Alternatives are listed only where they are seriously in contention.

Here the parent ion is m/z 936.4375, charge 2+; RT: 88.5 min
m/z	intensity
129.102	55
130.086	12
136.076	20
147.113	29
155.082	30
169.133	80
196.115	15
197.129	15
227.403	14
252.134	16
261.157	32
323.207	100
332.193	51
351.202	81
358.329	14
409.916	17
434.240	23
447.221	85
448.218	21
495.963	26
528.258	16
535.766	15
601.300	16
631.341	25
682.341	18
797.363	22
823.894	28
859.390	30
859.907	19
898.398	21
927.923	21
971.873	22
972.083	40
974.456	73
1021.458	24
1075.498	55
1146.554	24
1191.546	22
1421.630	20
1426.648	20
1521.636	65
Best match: PGPVTTEDTPMDAIDANK, confident, 99%
Molecular formula: C78H126N20O31S
Precursor mass error: -0.8 ppm
Explained intensity: 64%
Source protein: Transport and Golgi organization protein 1 homolog (MIA3, Q5JRA6)
Residues: 1110-1127
Organism: Homo sapiens
Precursor neutral mass: 1870.860 Da
Interpreted peaks:
129.102,y1-H2O
130.086,y1-NH3
147.113,y1
155.082,b2
169.133,int. PV-CO
197.129,int. PV
252.134,b3
261.157,y2
323.207,a4
332.193,y3
351.202,b4
434.240,b5-H2O
447.221,y4
631.341,y6
682.341,b7
797.363,b8
859.390,y16++
927.923,prec-NH3++
974.456,y9
1075.498,y10

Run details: Organism(s): Homo sapiens. Conditions of this sample: method: Q Exactive, LC-MS/MS. Precursor fragmentation: HCD.